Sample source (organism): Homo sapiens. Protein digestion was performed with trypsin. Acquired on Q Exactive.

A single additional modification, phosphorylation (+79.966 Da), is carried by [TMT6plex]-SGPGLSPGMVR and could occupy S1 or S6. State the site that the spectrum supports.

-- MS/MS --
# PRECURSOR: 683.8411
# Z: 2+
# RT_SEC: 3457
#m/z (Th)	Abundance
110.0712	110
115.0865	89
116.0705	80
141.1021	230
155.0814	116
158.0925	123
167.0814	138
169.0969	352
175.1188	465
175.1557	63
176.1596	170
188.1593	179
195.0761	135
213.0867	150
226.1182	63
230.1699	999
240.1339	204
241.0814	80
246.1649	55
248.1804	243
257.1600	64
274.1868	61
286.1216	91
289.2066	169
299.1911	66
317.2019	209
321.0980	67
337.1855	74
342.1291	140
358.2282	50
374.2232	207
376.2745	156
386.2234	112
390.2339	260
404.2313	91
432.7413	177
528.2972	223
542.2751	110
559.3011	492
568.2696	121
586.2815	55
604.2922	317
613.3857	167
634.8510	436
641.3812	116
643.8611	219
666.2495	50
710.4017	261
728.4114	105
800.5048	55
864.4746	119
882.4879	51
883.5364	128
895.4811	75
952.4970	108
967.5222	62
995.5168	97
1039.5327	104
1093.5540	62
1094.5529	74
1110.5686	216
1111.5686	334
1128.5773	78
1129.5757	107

The observation of b(1) at 317.2019, b(2) at 374.2232 and b(4) at 528.2972 is consistent with S6 and inconsistent with S1. The location is S6: [TMT6plex]-SGPGLS[Phospho]PGMVR.

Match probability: 0.99
Identified fragments: cleaved tag at 230.1699, y(5) at 559.3011, y(1) at 175.1188, prec-H3PO4++ at 634.8510, b(6)-H3PO4 at 710.4017, b(4) at 528.2972, b(1) at 317.2019, b(2) at 374.2232, a(1) at 289.2066, a(5) at 613.3857, y(1)-NH3 at 158.0925, b(8)-H3PO4 at 864.4746, b(5) at 641.3812, y(5)-NH3 at 542.2751, y(10)-H3PO4 at 952.4970, b(9)-H3PO4 at 995.5168, int PGM at 286.1216, y(9)-H3PO4 at 895.4811, y(2)-NH3 at 257.1600, y(2) at 274.1868